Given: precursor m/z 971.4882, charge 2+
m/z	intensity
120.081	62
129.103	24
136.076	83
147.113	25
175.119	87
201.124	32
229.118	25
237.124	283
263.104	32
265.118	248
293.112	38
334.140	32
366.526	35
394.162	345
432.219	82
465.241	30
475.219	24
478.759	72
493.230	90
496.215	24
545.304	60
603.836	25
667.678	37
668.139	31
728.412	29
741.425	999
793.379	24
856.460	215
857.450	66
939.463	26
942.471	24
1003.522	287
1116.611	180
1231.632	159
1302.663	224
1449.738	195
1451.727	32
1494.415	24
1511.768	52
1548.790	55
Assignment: TYEVFADLFDPVIQER
Match confidence: firm
Molecular formula: C90H132N20O28
Monoisotopic mass: 1940.9520 Da
Mass error: +5.1 ppm
Cleavages seen: 12 of 15
From protein: Creatine kinase U-type, mitochondrial (CKMT1A, P12532)
Organism: Homo sapiens
Measured neutral mass: 1940.962 Da
Residues the ladder does not order: T1-Y2, P11-V12, Q14-E15
Matched peaks:
- immonium F, 120.081
- immonium Y, 136.076
- y1, 175.119
- int. EV-CO, 201.124
- int. EV, 229.118
- a2, 237.124
- int. FD, 263.104
- b2, 265.118
- int. YE, 293.112
- int. FAD, 334.140
- b3, 394.162
- y3, 432.219
- b4-H2O, 475.219
- b4, 493.230
- y4, 545.304
- y6, 741.425
- y7, 856.460
- y8, 1003.522
- y9, 1116.611
- y10, 1231.632
- y11, 1302.663
- y12, 1449.738

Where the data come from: The sample is from Homo sapiens. How were the ions fragmented? By HCD.